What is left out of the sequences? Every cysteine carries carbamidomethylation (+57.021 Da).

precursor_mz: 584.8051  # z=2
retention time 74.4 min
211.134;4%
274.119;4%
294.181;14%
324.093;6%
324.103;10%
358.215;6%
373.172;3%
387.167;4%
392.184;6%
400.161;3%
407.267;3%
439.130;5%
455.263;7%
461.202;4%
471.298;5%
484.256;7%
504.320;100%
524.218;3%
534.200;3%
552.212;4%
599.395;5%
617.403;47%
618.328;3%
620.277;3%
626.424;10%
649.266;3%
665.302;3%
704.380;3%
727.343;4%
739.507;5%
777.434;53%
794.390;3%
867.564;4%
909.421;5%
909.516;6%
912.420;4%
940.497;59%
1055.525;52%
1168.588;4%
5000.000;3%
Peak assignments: 294.181 y2+ +FK | 407.267 y3+ +L | 504.320 y4+ +P | 617.403 y5+ +L | 777.434 y6+ +C | 940.497 y7+ +Y | 1055.525 y8+ +D | 392.184 b3+ +LDY | 552.212 b4+ +C | 665.302 b5+ +L | 534.200 b4-H2O+ | 524.218 a4+ | 324.103 int. YC | 358.215 int. PLF | 439.130 int. DYC | 471.298 int. LPLF | 484.256 int. CLPL
ID: LDYCLPLFK (prob. 99%)
Mods: only the fixed ones
Theoretical neutral mass: 1167.5998 Da
Mass error: -3.6 ppm
Matched intensity: 79%
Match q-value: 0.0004
Order not shown by the fragments: F8-K9

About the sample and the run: The sample was obtained from Adineta vaga. Sample details: material: whole animal soluble protein extract. The enzyme used for digestion was trypsin. Acquired on timsTOF Pro.